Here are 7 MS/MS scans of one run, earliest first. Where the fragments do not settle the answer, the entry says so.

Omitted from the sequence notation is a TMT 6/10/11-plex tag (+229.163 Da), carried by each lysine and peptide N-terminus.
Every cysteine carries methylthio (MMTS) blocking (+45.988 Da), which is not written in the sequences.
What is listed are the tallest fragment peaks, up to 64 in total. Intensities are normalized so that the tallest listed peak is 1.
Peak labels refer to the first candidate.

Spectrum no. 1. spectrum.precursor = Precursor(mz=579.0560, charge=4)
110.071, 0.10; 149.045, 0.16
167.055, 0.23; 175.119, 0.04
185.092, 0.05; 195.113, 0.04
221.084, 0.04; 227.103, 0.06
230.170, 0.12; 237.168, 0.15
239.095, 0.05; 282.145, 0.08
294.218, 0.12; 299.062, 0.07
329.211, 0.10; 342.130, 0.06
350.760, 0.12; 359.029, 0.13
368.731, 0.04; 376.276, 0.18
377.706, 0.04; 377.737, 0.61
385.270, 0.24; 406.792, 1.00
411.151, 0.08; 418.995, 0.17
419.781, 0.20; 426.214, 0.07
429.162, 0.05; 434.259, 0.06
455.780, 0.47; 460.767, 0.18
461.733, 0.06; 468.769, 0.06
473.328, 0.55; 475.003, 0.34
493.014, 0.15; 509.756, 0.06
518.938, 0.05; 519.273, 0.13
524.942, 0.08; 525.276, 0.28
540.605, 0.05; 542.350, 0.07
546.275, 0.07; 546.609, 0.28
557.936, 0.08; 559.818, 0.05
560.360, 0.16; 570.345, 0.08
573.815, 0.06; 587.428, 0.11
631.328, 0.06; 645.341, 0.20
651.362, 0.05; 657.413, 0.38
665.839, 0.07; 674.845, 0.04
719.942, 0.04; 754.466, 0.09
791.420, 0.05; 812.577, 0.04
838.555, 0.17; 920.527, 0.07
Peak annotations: 376.276 is y1 +K | 473.328 is y2 +P | 237.168 is y2++ | 560.360 is y3 +S | 657.413 is y4 +P | 329.211 is y4++ | 754.466 is y5 +P | 377.737 is y5++ | 587.428 is b1 +K | 294.218 is b1++ | 350.760 is b2++ +L | 434.259 is b3++ +S(ph) | 542.350 is y3-H2O | 368.731 is y5-H2O++ | 385.270 is b3-H3PO4++ | 282.145 is PPS internal | 342.130 is PED internal | 429.162 is PEDS internal | 230.170 is whole tag
Peptide: KLS(ph)CPEDSLPPSPK via the M+2 peak (90%)

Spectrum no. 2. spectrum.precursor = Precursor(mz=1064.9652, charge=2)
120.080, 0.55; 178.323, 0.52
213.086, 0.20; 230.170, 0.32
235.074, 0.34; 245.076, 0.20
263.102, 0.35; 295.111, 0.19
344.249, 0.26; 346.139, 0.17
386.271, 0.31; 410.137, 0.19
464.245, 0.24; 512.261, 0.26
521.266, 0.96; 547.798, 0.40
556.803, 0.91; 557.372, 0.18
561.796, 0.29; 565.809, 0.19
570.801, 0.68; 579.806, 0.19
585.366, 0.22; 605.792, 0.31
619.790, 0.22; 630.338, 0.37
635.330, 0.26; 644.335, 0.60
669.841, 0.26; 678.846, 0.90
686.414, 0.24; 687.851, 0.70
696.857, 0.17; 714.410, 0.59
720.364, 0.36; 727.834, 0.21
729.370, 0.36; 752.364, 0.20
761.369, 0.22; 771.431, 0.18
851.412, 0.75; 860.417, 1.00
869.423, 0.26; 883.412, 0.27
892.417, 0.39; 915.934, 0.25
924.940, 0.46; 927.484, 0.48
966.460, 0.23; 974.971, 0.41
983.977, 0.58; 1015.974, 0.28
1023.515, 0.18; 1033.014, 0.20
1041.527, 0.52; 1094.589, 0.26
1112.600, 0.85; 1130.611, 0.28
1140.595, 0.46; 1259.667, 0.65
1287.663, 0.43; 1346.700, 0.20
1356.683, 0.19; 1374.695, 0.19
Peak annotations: 386.271 is b1 +R | 585.366 is b4 +AGA | 714.410 is b5 +E | 771.431 is b6 +G | 619.790 is b10++ | 927.484 is b8-H3PO4 | 464.245 is b8-H3PO4++ | 1041.527 is b9-H3PO4 | 521.266 is b9-H3PO4++ | 1140.595 is b10-H3PO4 | 570.801 is b10-H3PO4++ | 1287.663 is b11-H3PO4 | 644.335 is b11-H3PO4++ | 1374.695 is b12-H3PO4 | 687.851 is b12-H3PO4++ | 727.834 is b12-H2O++ | 761.369 is b13-H3PO4++ | 892.417 is b15-H3PO4++ | 557.372 is a4 | 686.414 is a5 | 1015.974 is precursor-H3PO4++ | 410.137 is M(ox)FD internal | 120.080 is F immonium | 230.170 is whole tag
Peptide: RAGAEGSS(ph)NVFSM(ox)FDQT (65%); alternatively RAGAEGS(ph)SNVFSM(ox)FDQT (35%)

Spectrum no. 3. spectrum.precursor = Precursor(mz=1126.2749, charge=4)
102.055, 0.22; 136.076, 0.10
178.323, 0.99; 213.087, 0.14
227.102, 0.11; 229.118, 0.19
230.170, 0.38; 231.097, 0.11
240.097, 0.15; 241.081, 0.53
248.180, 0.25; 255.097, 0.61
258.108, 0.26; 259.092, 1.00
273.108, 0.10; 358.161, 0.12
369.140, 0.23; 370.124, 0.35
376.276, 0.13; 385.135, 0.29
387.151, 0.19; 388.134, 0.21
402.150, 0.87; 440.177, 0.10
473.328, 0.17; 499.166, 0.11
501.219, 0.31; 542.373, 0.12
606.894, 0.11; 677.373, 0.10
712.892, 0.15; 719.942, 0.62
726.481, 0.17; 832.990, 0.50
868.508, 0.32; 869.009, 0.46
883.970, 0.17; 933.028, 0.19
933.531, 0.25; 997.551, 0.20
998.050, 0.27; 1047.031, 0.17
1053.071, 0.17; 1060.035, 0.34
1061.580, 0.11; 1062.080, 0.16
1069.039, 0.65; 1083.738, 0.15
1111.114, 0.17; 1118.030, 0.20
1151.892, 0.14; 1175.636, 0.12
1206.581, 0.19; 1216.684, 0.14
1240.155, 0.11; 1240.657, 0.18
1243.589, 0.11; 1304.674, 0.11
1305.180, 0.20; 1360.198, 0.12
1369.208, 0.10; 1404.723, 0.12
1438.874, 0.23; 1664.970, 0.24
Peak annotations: 376.276 is y1 +K | 473.328 is y2 +P | 726.481 is y4 +PR | 1083.738 is y5 +K | 542.373 is y5++ | 606.894 is y6++ +E | 1438.874 is y8 +PE | 719.942 is y8++ | 1664.970 is y10 +PE | 832.990 is y10++ | 868.508 is y11++ +A | 933.028 is y12++ +E | 997.551 is y13++ +E | 1061.580 is y14++ +Q | 1111.114 is y15++ +V | 1175.636 is y16++ +E | 1240.155 is y17++ +E | 1304.674 is y18++ +E | 1053.071 is y14-NH3++ | 1360.198 is y19-NH3++ | 358.161 is VEE internal | 369.140 is QEE-H2O internal | 370.124 is EEE-H2O internal | 387.151 is QEE internal | 388.134 is EEE internal | 102.055 is E immonium | 230.170 is whole tag | 869.009 is y11++ isotope | 933.531 is y12++ isotope | 998.050 is y13++ isotope | 1062.080 is y14++ isotope | 1240.657 is y17++ isotope | 1305.180 is y18++ isotope
Peptide: S(ph)DEET(ph)EQVEEEAQEEEVQEEAPEPEEKPRPK via the M+1 peak (65%); alternatively S(ph)DEET(ph)EQVEEEAQ(deam)EEEVQEEAPEPEEKPRPK (20%)

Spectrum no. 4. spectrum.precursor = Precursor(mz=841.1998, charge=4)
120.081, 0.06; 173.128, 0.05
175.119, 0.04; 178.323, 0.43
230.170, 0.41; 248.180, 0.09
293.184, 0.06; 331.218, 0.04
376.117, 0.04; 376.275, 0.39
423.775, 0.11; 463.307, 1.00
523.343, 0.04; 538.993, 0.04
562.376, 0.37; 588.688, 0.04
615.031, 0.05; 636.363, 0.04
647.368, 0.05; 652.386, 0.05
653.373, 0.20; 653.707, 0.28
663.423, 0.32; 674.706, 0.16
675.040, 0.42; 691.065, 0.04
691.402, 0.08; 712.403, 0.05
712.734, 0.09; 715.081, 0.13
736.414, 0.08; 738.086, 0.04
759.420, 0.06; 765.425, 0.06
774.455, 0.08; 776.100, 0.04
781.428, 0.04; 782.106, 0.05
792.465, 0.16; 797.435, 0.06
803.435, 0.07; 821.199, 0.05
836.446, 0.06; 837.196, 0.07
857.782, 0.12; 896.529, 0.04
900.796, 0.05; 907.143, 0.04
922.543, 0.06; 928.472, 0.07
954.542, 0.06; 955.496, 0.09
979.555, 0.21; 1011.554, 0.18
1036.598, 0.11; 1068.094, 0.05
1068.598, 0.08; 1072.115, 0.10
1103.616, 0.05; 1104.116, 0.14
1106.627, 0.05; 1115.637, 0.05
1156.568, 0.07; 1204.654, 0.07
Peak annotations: 376.275 is y1 +K | 463.307 is y2 +S | 562.376 is y3 +V | 663.423 is y4 +T | 792.465 is y5 +E | 955.496 is y6 +M(diox) | 1156.568 is y8 +SN | 896.529 is b9++ | 636.363 is b10+++ +D | 1011.554 is b11++ +D | 674.706 is b11+++ | 1068.094 is b12++ +L | 712.403 is b12+++ | 1103.616 is b13++ +A | 774.455 is y5-H2O | 331.218 is a1 | 230.170 is whole tag | 712.734 is b12+++ isotope | 1068.598 is b12++ isotope
Peptide: EKSELKM(ox)EIDDLASNM(diox)ETVSK (90%)

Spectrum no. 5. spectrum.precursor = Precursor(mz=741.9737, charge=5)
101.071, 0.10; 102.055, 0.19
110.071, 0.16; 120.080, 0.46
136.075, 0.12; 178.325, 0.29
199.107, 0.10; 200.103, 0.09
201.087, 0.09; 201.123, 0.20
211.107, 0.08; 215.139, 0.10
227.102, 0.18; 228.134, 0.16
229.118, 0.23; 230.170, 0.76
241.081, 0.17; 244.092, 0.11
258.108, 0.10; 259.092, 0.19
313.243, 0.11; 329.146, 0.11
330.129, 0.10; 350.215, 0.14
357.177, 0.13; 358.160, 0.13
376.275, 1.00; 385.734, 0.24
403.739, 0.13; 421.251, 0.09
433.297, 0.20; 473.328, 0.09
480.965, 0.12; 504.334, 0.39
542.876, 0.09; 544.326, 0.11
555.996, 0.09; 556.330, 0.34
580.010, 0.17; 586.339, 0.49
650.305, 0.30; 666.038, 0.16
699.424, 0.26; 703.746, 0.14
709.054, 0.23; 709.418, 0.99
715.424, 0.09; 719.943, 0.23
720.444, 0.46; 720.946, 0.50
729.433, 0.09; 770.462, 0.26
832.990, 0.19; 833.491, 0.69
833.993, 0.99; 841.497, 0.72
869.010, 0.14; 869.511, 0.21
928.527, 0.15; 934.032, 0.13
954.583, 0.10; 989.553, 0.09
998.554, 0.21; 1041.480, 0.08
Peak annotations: 376.275 is y1 +K | 504.334 is y2 +Q | 586.339 is b3 +VEQ | 699.424 is b4 +I | 770.462 is b5 +A | 841.497 is b6 +A | 954.583 is b7 +I | 329.146 is AQE internal | 358.160 is ELN(deam) internal | 101.071 is Q immonium | 102.055 is E immonium | 110.071 is H immonium | 136.075 is Y immonium | 230.170 is whole tag
Peptide: VEQIAAIAQELN(deam)ELDYHDAVNVNDRCQK via the M+2 peak (40%); alternatively VEQIAAIAQELNELDYHDAVNVNDRCQK via the M+3 peak (15%); alternatively VEQIAAIAQELNELDYHDAVN(deam)VNDRCQK via the M+2 peak (15%); alternatively VEQIAAIAQ(deam)ELNELDYHDAVNVNDRCQK via the M+2 peak (10%)

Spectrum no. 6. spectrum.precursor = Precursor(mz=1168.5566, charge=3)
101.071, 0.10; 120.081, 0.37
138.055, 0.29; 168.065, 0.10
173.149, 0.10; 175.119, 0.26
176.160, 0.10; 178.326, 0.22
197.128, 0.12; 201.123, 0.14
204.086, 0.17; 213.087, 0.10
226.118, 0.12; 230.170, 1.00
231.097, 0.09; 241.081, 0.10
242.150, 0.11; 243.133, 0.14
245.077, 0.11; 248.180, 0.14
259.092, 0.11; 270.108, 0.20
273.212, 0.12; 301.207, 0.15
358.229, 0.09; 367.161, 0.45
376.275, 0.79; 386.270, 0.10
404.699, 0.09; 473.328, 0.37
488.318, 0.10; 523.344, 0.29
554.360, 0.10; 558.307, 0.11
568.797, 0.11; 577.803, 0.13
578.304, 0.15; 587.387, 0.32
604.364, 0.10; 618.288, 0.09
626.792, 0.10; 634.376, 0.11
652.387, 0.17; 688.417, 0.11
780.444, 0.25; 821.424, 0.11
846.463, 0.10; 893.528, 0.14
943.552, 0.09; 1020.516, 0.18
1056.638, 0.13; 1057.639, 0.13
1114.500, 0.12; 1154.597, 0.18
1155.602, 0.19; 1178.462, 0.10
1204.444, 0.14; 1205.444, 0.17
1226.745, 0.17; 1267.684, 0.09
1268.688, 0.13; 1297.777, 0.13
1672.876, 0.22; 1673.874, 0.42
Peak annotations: 175.119 is y1 +R | 488.318 is y4 +SLL | 587.387 is y5 +V | 943.552 is y8 +QLD | 1056.638 is y9 +L | 1226.745 is y11 +GL | 1297.777 is y12 +A | 1672.876 is y15 +PCE | 386.270 is b1 +R | 554.360 is b3-H3PO4 | 404.699 is b5-H3PO4++ | 626.792 is b9-H3PO4++ | 101.071 is Q immonium | 230.170 is whole tag | 1057.639 is y9 isotope | 1673.874 is y15 isotope
Peptide: RVS(ph)SS(ph)SELDLPPGDPCEAGLLQLDVSLLR via the M+2 peak (35%); alternatively RVS(ph)S(ph)SSELDLPPGDPCEAGLLQLDVSLLR via the M+2 peak (30%); alternatively RVSS(ph)S(ph)SELDLPPGDPCEAGLLQLDVSLLR via the M+2 peak (15%)

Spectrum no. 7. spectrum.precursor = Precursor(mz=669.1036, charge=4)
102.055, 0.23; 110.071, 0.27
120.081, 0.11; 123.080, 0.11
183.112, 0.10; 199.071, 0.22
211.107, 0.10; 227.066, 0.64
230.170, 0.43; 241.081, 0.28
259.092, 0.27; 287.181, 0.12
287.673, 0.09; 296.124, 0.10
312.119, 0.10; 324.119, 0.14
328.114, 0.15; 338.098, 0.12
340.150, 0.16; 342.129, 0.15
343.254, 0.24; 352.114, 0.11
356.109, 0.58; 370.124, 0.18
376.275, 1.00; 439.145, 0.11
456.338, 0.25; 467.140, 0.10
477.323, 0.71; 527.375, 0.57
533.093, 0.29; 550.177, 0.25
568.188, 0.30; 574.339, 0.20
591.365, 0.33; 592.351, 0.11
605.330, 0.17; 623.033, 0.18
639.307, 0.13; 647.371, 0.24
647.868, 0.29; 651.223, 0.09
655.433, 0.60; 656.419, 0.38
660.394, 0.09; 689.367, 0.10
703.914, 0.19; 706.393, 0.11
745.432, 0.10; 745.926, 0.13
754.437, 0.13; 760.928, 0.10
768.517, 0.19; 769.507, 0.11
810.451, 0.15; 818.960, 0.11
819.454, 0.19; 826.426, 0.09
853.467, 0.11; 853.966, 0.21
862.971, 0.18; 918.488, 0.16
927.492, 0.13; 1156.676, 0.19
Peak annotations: 376.275 is y1 +K | 477.323 is y2 +T | 591.365 is y3 +N | 706.393 is y4 +D | 343.254 is b1 +I | 456.338 is b2 +L | 527.375 is b3 +A | 655.433 is b4 +Q | 768.517 is b5 +I | 1156.676 is b9 | 647.371 is b10++ +H | 703.914 is b11++ +L | 754.437 is b12++ +T | 818.960 is b13++ +E | 574.339 is y3-NH3 | 287.181 is y3-H2O++ | 287.673 is y3-NH3++ | 689.367 is y4-NH3 | 745.432 is b12-H2O++ | 745.926 is b12-NH3++ | 810.451 is b13-NH3++ | 853.467 is b14-H2O++ | 853.966 is b14-NH3++ | 918.488 is b15-NH3++ | 102.055 is E immonium | 110.071 is H immonium | 230.170 is whole tag | 647.868 is b10++ isotope
Peptide: ILAQITGTEHLTESEN(deam)DNTK (60%); alternatively ILAQITGTEHLTESENDNTK via the M+1 peak (20%)

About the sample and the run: Sampled organism(s): Mus musculus. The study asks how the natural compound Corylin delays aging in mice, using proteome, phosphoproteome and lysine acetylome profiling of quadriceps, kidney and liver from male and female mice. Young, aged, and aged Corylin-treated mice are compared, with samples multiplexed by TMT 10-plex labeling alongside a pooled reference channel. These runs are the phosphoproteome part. The proteins were cleaved with trypsin. Data were collected on Orbitrap Fusion Lumos.